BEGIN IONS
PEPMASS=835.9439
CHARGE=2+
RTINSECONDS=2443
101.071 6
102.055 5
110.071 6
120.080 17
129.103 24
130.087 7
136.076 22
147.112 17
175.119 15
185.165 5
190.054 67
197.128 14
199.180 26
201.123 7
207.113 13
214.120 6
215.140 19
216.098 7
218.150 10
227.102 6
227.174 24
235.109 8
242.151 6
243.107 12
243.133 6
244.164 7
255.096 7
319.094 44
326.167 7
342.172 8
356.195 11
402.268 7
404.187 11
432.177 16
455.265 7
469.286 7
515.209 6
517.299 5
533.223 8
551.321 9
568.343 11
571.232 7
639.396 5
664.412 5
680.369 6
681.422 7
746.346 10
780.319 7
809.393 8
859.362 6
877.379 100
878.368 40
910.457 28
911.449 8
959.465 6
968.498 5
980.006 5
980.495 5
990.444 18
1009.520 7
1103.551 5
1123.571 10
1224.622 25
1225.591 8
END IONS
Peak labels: imm. Q at 101.071, y1-H2O at 129.103, y1-NH3 at 130.087, y1 at 147.112, a2 at 199.180, b2 at 227.174, b5-NH3 at 551.321, b5 at 568.343, int(PPSSSD) at 571.232, b6-NH3 at 664.412, b6 at 681.422, y7 at 780.319, y8-H2O at 859.362, y8 at 877.379, y9 at 990.444, y10 at 1103.551
Likeliest peptide: LIVNQLLPPSSSDC(cam)K
Posterior probability: 0.90
PTMs: carbamidomethylation on C14
Theoretical neutral mass: 1669.8709 Da
Precursor error: +1.4 ppm
Explained intensity: 33%
Backbone bonds with an ion: 6 of 14
Precursor neutral mass: 1669.873 Da
Residues whose order the peaks leave open: V3-Q5, P9-C14

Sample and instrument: The sample was taken from Arabidopsis thaliana. Sample details: strain: Col-0; material: seedling nuclei; time: 15-day-old seedlings; medium: MS medium with 1% sucrose; extract: nuclear protein extract. The digesting enzyme was trypsin. Which instrument? Q Exactive Plus.